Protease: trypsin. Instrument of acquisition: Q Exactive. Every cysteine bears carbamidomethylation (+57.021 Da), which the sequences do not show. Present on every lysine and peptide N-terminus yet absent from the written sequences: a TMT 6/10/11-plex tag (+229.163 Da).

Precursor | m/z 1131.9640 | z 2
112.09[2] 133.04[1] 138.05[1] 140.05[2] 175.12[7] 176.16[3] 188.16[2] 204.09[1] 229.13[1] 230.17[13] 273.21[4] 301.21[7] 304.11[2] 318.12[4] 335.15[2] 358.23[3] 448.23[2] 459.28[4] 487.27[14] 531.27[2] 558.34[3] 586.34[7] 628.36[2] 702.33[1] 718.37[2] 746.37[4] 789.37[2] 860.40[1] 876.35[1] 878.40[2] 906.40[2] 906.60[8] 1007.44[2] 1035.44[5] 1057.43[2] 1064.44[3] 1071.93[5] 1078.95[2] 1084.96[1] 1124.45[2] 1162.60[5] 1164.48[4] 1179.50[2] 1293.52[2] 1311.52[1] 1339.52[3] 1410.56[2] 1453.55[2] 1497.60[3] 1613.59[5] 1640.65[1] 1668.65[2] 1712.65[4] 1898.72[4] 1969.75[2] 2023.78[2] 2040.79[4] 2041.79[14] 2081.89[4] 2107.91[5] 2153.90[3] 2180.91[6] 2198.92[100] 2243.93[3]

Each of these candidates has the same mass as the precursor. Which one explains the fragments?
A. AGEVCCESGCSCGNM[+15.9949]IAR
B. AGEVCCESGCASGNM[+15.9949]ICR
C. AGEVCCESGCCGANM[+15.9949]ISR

(B)
Counting the matched b and y ions gives 10 for A, 15 for B and 10 for C.

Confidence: 99%
Fragment ions:
m/z 487.27: b3
m/z 230.17: cleaved tag
m/z 586.34: b4
m/z 175.12: y1
m/z 301.21: b1
m/z 1613.59: y14-CH4SO
m/z 1035.44: b7
m/z 273.21: a1
m/z 1164.48: y11-CH4SO
m/z 1898.72: y17-CH4SO
m/z 459.28: a3
m/z 746.37: b5
m/z 1712.65: y15-CH4SO
m/z 318.12: y2-NH3
m/z 358.23: b2
m/z 1497.60: b12
m/z 1339.52: b10
m/z 558.34: a4
m/z 906.40: b6
m/z 1453.55: y13-CH4SO
m/z 1293.52: y12-CH4SO
m/z 448.23: y3
m/z 1007.44: a7
m/z 1410.56: b11
m/z 335.15: y2
m/z 1179.50: b9
m/z 718.37: a5
m/z 1668.65: b14
m/z 789.37: y7-CH4SO
m/z 112.09: immonium R-NH3
m/z 878.40: a6
m/z 531.27: y4-CH4SO
m/z 1311.52: a10
m/z 133.04: immonium C(cam)
m/z 702.33: y6-CH4SO
m/z 1640.65: a14
m/z 860.40: y8-CH4SO